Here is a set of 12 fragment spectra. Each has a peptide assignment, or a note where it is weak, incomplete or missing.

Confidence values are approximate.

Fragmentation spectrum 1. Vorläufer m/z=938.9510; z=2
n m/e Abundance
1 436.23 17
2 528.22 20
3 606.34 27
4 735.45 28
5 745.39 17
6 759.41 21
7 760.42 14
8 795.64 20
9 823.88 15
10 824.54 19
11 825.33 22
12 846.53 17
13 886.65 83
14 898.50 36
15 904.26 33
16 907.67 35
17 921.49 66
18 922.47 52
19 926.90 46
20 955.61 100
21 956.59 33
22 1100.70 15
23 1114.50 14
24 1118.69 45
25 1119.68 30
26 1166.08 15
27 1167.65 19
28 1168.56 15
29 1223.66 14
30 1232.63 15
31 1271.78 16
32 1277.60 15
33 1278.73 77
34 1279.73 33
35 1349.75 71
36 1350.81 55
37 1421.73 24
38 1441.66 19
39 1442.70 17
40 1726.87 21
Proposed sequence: ADIEVAC[Carbamidomethyl]YGYEGIDAVK[Label:2H(4)]
How sure: high, 99%
Molecular formula: C82H121[2H]4N19O29S; Error: +0.6 ppm; Precursor neutral mass: 1875.887 Da; Order taken from the database: A1-V5, G12-I13, D14-V16
Peak labels:
436.23	y4
606.34	y6
735.45	y7
898.50	y8
955.61	y9
1118.69	y10
1278.73	y11
1349.75	y12
528.22	b5
759.41	b7
1441.66	b13
1726.87	b16
1100.70	y10-H2O
956.59	y9 13C
1119.68	y10 13C
1279.73	y11 13C
1350.81	y12 13C
1442.70	b13 13C

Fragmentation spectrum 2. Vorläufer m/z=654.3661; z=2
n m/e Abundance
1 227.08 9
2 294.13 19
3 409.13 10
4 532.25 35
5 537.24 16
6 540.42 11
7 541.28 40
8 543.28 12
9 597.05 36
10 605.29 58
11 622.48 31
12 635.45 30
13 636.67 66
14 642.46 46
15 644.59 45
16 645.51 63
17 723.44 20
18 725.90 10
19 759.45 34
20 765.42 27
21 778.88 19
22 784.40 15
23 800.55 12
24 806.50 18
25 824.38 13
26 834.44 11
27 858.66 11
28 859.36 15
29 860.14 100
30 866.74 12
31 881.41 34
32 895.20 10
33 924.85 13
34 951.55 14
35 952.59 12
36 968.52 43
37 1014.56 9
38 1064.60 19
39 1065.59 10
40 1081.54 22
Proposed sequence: LLLSGTADGADLR[Label:13C(6)]
How sure: high, 99%
Molecular formula: C49[13C]6H96N16O20; Error: -0.9 ppm; Precursor neutral mass: 1306.718 Da; Order taken from the database: A7-D8, G9-A10, L12-R13
Peak labels:
294.13	y2
409.13	y3
537.24	y5
723.44	y7
824.38	y8
881.41	y9
968.52	y10
1081.54	y11
541.28	y11^2+
227.08	b2
1014.56	b11
1064.60	y11-NH3
645.51	precursor-H2O^2+
1065.59	y11-NH3 13C

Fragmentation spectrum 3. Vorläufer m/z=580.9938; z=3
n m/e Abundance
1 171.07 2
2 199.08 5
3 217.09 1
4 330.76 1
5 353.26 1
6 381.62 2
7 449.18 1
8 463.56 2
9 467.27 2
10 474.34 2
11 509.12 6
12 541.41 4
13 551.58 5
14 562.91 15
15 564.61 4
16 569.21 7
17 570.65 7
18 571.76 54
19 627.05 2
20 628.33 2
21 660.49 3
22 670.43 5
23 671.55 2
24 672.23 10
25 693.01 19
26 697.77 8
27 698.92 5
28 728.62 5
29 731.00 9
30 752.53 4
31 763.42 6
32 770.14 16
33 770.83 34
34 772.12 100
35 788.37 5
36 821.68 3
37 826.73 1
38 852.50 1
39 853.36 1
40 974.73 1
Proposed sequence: VVSISSEHLEPITPTK[Label:2H(4)]
How sure: fairly high, 90%
Molecular formula: C77H125[2H]4N19O26; Error: -0.7 ppm; Precursor neutral mass: 1739.960 Da; Order taken from the database: S5-E10, P11-K16
Peak labels:
660.49	y6
672.23	y12^2+
728.62	y13^2+
772.12	y14^2+
821.68	y15^2+
199.08	b2
541.41	b10^2+
171.07	a2

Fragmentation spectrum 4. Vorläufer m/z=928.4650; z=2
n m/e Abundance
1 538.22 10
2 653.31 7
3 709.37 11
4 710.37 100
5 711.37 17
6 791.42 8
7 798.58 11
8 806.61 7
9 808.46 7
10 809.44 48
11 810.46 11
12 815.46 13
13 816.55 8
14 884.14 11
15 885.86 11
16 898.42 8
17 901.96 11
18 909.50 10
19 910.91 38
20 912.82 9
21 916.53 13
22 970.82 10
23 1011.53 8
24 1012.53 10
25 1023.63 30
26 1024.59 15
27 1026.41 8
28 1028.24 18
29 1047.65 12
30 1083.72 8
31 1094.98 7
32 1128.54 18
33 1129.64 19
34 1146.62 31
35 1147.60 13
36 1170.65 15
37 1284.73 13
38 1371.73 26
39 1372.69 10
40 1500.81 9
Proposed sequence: ELLESNFTLVGDDGTNK[Label:2H(4)]
How sure: high, 99%
Molecular formula: C79H122[2H]4N20O31; Error: +0.3 ppm; Precursor neutral mass: 1854.915 Da; Order taken from the database: E1-L3, T8-L9, D13-K17
Peak labels:
538.22	y5
653.31	y6
710.37	y7
809.44	y8
1023.63	y10
1170.65	y11
1284.73	y12
1371.73	y13
1500.81	y14
1047.65	b9
1146.62	b10
791.42	y8-H2O
798.58	y15-H2O^2+
815.46	b7-H2O
916.53	b8-H2O
1128.54	b10-H2O
1129.64	b10-NH3
711.37	y7 13C
810.46	y8 13C
1024.59	y10 13C
1147.60	b10 13C
1372.69	y13 13C

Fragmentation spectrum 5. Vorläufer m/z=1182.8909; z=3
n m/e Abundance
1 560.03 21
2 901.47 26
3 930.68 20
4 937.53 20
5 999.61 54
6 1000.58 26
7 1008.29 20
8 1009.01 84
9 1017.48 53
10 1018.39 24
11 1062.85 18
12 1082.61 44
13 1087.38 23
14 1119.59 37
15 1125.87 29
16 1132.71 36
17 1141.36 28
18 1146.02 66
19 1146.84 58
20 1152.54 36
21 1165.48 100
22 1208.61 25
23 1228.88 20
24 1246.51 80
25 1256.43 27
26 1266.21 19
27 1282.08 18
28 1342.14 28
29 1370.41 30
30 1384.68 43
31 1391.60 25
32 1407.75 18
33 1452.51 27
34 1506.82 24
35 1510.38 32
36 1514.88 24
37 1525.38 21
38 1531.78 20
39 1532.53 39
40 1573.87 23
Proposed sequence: EVDPSTGELQSLQM[Oxidation]PESEGPSSLDPSQEGPTGLK[Label:2H(4)]
How sure: low, 60%
Could also be: another sequence or form (low, 40%)
Precursor neutral mass: 3545.651 Da
Peak labels:
1017.48	y10
1132.71	y11
1573.87	y16
1008.29	y20^2+
1146.02	y22^2+
1246.51	y24^2+
1510.38	y29^2+
1384.68	b13
1531.78	b14
1514.88	b29^2+
999.61	y20-H2O^2+ or y10-H2O
1256.43	b12 or b24-H2O^2+
1018.39	y10 13C

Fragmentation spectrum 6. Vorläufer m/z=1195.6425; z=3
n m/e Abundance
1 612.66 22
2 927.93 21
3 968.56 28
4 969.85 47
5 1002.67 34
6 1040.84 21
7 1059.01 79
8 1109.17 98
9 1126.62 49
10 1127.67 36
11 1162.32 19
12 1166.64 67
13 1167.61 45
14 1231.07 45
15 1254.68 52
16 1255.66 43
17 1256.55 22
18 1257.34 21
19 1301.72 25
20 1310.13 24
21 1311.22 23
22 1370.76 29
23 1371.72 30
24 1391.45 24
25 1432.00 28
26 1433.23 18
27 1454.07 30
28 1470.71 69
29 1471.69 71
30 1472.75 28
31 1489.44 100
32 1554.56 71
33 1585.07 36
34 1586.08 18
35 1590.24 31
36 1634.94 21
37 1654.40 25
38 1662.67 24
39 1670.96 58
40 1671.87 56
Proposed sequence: LK[Label:2H(4)]PAFIK[Label:2H(4)]PYGTVTAANSSFLTDGASAMLIMAEEK[Label:2H(4)]
How sure: low, 60%
Could also be: another sequence or form (low, 40%)
Precursor neutral mass: 3583.906 Da
Peak labels:
968.56	y8
1126.62	y10
1254.68	y12
1470.71	y14
927.93	b18^2+
1166.64	b22^2+
1127.67	y10 13C
1255.66	y12 13C
1471.69	y14 13C

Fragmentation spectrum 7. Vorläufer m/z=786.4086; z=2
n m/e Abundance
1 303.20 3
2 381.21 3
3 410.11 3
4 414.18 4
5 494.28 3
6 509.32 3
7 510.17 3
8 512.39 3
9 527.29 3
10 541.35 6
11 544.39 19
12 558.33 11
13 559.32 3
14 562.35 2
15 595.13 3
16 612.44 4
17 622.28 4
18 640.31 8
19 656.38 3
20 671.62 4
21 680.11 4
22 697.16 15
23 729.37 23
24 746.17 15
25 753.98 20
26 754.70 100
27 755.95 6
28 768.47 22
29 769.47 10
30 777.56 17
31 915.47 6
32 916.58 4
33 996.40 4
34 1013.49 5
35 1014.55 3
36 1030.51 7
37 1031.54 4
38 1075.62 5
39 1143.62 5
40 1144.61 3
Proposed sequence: DNGIR[Label:13C(6)]PSSLEQM[Oxidation]AK[Label:2H(4)]
How sure: low, 40%
Could also be: another sequence or form (low, 60%)
Precursor neutral mass: 1570.803 Da
Peak labels:
562.35	b5
746.17	b7
1075.62	b10
544.39	b5-H2O
729.37	b7-NH3
777.56	precursor-H2O^2+

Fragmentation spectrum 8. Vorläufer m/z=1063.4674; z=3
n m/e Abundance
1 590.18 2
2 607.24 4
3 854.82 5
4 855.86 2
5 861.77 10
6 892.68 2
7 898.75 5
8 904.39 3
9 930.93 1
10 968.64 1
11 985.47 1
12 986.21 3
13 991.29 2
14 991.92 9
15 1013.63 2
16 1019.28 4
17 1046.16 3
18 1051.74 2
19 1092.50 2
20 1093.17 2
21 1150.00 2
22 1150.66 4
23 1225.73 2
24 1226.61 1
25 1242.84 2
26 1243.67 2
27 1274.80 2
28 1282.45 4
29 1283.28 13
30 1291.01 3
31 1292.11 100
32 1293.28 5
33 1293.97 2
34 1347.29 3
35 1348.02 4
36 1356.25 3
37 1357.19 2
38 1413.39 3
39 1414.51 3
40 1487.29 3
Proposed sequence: SEFNEPGEDFTEVHQNWNAHSSASEHAK[Label:2H(4)]
How sure: fairly high, 90%
Molecular formula: C136H186[2H]4N40O50; Error: -0.1 ppm; Precursor neutral mass: 3187.380 Da; Order taken from the database: S1-E2, P6-D9, T11-K28
Peak labels:
1019.28	y18^2+
1092.50	y19^2+
861.77	y23^3+
1356.25	y24^2+
1413.39	y25^2+
991.92	y26^3+
607.24	b5
1347.29	y24-H2O^2+

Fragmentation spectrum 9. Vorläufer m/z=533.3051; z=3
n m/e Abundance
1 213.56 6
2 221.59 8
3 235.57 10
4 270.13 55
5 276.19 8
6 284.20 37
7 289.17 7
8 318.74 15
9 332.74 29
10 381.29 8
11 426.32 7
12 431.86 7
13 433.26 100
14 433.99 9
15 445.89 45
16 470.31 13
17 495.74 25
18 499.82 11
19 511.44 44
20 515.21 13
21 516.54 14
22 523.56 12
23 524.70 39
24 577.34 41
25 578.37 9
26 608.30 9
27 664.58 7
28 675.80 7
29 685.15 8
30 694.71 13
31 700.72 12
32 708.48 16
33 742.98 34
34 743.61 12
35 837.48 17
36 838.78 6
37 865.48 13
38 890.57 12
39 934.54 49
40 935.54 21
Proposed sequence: LPR[Label:13C(6)]PPPPEMPESLK[Label:2H(4)]
How sure: high, 99%
Molecular formula: C66[13C]6H114[2H]4N18O20S; Error: -0.5 ppm; Precursor neutral mass: 1596.893 Da; Order taken from the database: R3-P4, P10-K14
Peak labels:
577.34	y5
289.17	y5^2+
708.48	y6
837.48	y7
934.54	y8
516.54	y9^2+
694.71	y12^2+
742.98	y13^2+
495.74	y13^3+
470.31	b4
284.20	b5^2+
664.58	b6
332.74	b6^2+
381.29	b7^2+
890.57	b8
445.89	b8^2+
511.44	b9^2+
578.37	y5 13C
935.54	y8 13C

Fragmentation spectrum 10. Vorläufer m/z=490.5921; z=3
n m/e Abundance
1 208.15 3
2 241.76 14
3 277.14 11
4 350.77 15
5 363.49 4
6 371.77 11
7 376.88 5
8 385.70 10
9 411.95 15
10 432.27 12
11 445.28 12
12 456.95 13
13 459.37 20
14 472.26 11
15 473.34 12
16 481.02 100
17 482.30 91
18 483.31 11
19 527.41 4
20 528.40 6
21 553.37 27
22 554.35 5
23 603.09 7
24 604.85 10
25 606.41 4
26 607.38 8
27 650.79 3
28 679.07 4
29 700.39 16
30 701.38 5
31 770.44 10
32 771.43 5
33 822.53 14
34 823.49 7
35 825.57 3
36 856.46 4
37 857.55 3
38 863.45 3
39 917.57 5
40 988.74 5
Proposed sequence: IK[Label:2H(4)]ETMYFAPSM[Oxidation]K[Label:2H(4)]
How sure: high, 99%
Molecular formula: C66H96[2H]8N14O19S2; Error: -0.1 ppm; Precursor neutral mass: 1468.754 Da; Order taken from the database: K2-M5, P9-K12
Peak labels:
482.30	y4
241.76	y4^2+
553.37	y5
277.14	y5^2+
700.39	y6
350.77	y6^2+
863.45	y7
432.27	y7^2+
679.07	y11^2+
607.38	b5
770.44	b6
385.70	b6^2+
917.57	b7
376.88	b6-H2O^2+
459.37	b7^2+ or b4-NH3
483.31	y4 13C
554.35	y5 13C
701.38	y6 13C
771.43	b6 13C

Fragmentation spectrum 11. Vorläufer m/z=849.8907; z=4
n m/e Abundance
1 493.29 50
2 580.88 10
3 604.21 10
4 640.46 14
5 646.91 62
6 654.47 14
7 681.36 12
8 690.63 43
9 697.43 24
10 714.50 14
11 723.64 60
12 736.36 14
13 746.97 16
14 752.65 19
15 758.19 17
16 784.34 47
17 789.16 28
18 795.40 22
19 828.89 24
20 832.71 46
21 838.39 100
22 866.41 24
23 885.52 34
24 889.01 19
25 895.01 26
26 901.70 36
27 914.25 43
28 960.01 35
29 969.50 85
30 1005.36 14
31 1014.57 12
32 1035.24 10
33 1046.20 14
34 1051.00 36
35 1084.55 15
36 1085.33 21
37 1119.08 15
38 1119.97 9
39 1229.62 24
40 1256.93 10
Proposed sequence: SC[Carbamidomethyl]HGR[Label:13C(6)]PPPQHFYNSEHMVSQETSGFPSQR[Label:13C(6)]
How sure: high, 99%
Molecular formula: C132[13C]12H210N46O46S2; Error: -0.4 ppm; Precursor neutral mass: 3395.534 Da; Order taken from the database: S1-R5, P6-H10, Y12-H16, P26-R29
Peak labels:
493.29	y4
640.46	y5
697.43	y6
784.34	y7
885.52	y8
1014.57	y9
1229.62	y11
604.21	b5
580.88	b10^2+
654.47	b11^2+
969.50	b16^2+
646.91	b16^3+
1035.24	b17^2+
690.63	b17^3+
1084.55	b18^2+
723.64	b18^3+
752.65	b19^3+
1256.93	b21^2+
838.39	b21^3+
1119.08	y19^2+ or b19-H2O^2+

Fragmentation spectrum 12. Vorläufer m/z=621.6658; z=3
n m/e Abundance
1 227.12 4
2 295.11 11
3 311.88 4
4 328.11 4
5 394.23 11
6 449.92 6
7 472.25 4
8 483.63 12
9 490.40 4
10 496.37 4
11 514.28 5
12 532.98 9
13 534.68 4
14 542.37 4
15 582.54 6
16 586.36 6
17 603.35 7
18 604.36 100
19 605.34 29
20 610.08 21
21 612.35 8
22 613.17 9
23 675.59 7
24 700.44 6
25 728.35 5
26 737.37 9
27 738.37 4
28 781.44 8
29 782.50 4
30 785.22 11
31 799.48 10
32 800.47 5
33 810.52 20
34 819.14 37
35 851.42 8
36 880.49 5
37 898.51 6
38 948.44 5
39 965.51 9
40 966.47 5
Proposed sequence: LITSVADVVNNDPMVGSK[Label:2H(4)]
How sure: high, 99%
Molecular formula: C79H131[2H]4N21O28S; Error: -0.1 ppm; Precursor neutral mass: 1861.976 Da; Order taken from the database: S4-V5, A6-D7, D12-M14, G16-K18
Peak labels:
295.11	y3
394.23	y4
737.37	y7
851.42	y8
965.51	y9
483.63	y9^2+
532.98	y10^2+
582.54	y11^2+
675.59	y13^2+
819.14	y16^2+
227.12	b2
328.11	b3
514.28	b5
700.44	b7
799.48	b8
898.51	b9
449.92	b9^2+
785.22	b15^2+
604.36	y6-H2O
948.44	y9-NH3
496.37	b5-H2O
781.44	b8-H2O
880.49	b9-H2O
612.35	b12-H2O^2+
738.37	y7 13C
782.50	b8-H2O 13C
800.47	b8 13C
966.47	y9 13C

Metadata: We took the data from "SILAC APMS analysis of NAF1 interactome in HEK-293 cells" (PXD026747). Sample: Homo sapiens. Digested with trypsin. Note that the instrument was LTQ Orbitrap Elite. Fragments were measured at unit resolution, so match them within 0.5 m/z.